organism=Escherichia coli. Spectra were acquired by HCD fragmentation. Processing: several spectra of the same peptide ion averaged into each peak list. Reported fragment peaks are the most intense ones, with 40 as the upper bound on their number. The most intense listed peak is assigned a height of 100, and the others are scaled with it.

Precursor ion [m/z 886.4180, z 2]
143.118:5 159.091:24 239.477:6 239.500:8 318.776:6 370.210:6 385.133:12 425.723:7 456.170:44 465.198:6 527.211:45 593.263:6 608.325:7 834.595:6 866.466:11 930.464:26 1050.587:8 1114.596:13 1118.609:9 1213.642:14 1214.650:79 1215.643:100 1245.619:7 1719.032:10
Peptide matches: {"Q[Gln->pyro-Glu]GTDAAMALAM[Oxidation]GHVMLR": "about even, 50%", "Q[Gln->pyro-Glu]GTDAAMALAMGHVM[Oxidation]LR": "about even, 40%"}
These differ only in where the modification sits.
Source protein: Respiratory nitrate reductase 1 alpha chain (narG, P09152); Residues: 300-316
Assigned peaks, taking the likeliest candidate: 930.46 is y8 | 1114.60 is y10 | 1245.62 is y11 | 385.13 is b4 | 456.17 is b5 | 527.21 is b6 | 866.47 is y8-CH4SO | 1050.59 is y10-CH4SO